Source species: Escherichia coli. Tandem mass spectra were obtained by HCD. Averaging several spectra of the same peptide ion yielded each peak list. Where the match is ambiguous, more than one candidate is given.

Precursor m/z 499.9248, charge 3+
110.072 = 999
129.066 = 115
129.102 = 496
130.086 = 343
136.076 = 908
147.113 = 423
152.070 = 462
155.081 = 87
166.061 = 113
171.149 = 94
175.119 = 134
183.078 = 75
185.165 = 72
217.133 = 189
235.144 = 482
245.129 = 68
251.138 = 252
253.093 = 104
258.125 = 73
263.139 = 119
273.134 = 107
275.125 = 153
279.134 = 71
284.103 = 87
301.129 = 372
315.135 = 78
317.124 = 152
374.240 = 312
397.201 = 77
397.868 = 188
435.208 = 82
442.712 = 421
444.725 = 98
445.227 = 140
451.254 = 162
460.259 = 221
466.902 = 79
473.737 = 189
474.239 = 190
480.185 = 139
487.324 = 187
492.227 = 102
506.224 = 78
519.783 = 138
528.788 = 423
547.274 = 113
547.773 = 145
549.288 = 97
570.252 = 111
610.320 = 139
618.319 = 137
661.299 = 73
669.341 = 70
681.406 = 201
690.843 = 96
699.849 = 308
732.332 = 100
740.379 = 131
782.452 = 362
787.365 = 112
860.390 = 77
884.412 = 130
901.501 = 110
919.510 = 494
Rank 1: VYY(ox)HHTGHIGGIK
Confidence: almost certain
Elemental formula: C69H100N20O18
Explained intensity: 59%
Bonds covered: 9 of 12
Protein: Large ribosomal subunit protein uL13 (rplM, P0AA10)
Protein positions: 73-85
Protein's organism: Escherichia coli
Fragment assignments: 110.072 imm. H, 129.102 y1-H2O, 130.086 y1-NH3, 136.076 imm. Y, 147.113 y1, 235.144 a2, 245.129 b2-H2O, 263.139 b2, 275.125 int. HH, 317.124 int. Y(ox)H, 374.240 y4, 451.254 y9-H2O(2+), 460.259 y9(2+), 466.902 y12(3+), 480.185 int. YY(ox)H, 487.324 y5, 506.224 b8(2+), 519.783 y10-H2O(2+), 528.788 y10(2+), 618.319 y11(2+), 681.406 y7, 690.843 y12-H2O(2+), 699.849 y12(2+), 782.452 y8, 901.501 y9-H2O, 919.510 y9